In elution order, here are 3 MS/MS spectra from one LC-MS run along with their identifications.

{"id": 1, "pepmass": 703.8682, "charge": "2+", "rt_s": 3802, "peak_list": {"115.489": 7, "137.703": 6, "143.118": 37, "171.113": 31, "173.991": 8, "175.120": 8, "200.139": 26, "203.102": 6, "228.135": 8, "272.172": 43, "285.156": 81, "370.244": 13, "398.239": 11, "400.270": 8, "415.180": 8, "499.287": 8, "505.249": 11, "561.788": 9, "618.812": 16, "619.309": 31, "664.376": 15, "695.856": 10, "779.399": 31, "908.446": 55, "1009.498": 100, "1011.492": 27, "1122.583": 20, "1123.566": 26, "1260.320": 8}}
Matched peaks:
- 175.120: y1 +R
- 272.172: y2 +P
- 400.270: y3 +K
- 664.376: y5 +TY
- 779.399: y6 +D
- 908.446: y7 +E
- 1009.498: y8 +T
- 505.249: y8²⁺
- 1122.583: y9 +L
- 561.788: y9²⁺
- 618.812: y10²⁺ +N
- 171.113: b2 +GL
- 285.156: b3 +N
- 398.239: b4 +L
- 499.287: b5 +T
- 143.118: a2
- 370.244: a4
- 200.139: int(LN-CO)
- 228.135: int(LN)
Top candidate: GLNLTEDTYKPR
Reliability: firm
Not ruled out: none found
Calculated monoisotopic mass: 1405.7201 Da
Protein's organism: Homo sapiens
Order not fixed by the main ion series: G1-L2, T8-Y9

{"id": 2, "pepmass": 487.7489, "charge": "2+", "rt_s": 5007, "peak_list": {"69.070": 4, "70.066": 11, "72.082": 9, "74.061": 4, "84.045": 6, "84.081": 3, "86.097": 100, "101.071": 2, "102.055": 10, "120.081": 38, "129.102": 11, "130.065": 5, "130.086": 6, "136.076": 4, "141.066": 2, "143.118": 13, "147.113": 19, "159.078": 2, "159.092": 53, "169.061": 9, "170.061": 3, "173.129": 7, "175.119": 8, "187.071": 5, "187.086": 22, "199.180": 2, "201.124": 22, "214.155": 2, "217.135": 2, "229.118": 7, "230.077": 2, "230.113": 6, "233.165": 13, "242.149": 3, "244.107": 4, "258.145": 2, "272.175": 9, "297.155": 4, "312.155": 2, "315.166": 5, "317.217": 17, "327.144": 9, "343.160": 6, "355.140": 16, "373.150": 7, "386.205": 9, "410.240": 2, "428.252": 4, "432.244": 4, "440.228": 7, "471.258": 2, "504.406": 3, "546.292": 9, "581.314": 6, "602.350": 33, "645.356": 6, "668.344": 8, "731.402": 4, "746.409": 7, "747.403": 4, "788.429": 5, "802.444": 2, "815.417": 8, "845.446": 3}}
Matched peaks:
- 147.113: y1 +K
- 317.217: y3 +GI
- 432.244: y4 +N[Deamidated]
- 602.350: y6 +IG
- 788.429: y7 +W
- 845.446: y8 +G
- 187.071: b2 +EG
- 373.150: b3 +W
- 129.102: y1-H2O
- 130.086: y1-NH3
- 386.205: y7-NH3²⁺
- 169.061: b2-H2O
- 355.140: b3-H2O
- 102.055: a1
- 159.078: a2
- 230.077: int(GN[Deamidated]G)
- 244.107: int(GW)
- 343.160: int(IGN[Deamidated]G)
- 84.045: E-H2O immonium
- 84.081: K-NH3 immonium
- 86.097: L/I immonium
- 159.092: W immonium
Top candidate: EGWIGN[Deamidated]GIK
Reliability: firm
Not ruled out: none found
Calculated monoisotopic mass: 973.4869 Da
Protein's organism: Homo sapiens
Order not fixed by the main ion series: I4-G5, G7-I8

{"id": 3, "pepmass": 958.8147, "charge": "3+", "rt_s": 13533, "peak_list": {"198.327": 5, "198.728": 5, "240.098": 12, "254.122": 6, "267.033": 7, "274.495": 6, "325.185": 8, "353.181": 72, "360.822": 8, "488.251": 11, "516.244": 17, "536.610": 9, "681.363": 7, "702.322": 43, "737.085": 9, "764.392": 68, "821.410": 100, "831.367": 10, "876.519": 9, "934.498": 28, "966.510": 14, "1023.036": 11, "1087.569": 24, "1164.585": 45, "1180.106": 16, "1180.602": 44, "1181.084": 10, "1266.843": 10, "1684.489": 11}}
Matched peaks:
- 764.392: y6
- 821.410: y7 +G
- 934.498: y8 +L
- 1164.585: y10 +TE
- 1180.106: y20²⁺
- 240.098: b2 +[Gln->pyro-Glu]-QQ
- 353.181: b3 +L
- 516.244: b4 +Y
- 702.322: b5 +W
- 831.367: b6 +E
- 325.185: a3
- 488.251: a4
Top candidate: [Gln->pyro-Glu]-QQLYWELSQLTHSITELGPYTLDR
Reliability: good
Not ruled out: none found
Calculated monoisotopic mass: 2873.4236 Da
Protein's organism: Homo sapiens
Order not fixed by the main ion series: Q1-Q2, L7-I14, T15-E16, P19-R24

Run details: Species of origin: Homo sapiens. Enzyme: trypsin. The fragments were produced by HCD.